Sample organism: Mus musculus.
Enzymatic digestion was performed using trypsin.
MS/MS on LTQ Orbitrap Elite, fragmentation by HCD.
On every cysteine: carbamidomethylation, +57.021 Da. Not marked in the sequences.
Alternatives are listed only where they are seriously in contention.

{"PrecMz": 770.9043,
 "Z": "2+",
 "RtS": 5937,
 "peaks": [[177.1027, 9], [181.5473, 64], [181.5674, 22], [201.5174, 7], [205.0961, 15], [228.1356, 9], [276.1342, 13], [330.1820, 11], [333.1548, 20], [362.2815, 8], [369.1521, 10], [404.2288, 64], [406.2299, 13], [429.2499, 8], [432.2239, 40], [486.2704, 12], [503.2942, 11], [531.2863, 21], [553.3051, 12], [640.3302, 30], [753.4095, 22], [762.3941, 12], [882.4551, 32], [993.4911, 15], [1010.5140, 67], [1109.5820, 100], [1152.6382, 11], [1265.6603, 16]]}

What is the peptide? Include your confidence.
GFAGVVQEISFGTTK
Confidence in the match: confident

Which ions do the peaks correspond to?
- 1109.58: y10+
- 1010.51: y9+
- 404.23: a5+
- 432.22: b5+
- 882.46: y8+
- 640.33: y6+
- 753.41: y7+
- 531.29: b6+
- 333.15: b4+
- 1265.66: y12+
- 205.10: b2+
- 993.49: y9-NH3+
- 276.13: b3+
- 406.23: y4+
- 762.39: prec-NH3++
- 503.29: a6+
- 228.14: internal VQ
- 177.10: a2+

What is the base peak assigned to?
m/z 1109.5820, ion y10+, the last 10 residues (VQEISFGTTK), charge 1+.

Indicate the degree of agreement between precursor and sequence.
Calculated m/z 770.9039 implies an error of +0.5 ppm.

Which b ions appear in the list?
b2, b3, b4, b5 and b6.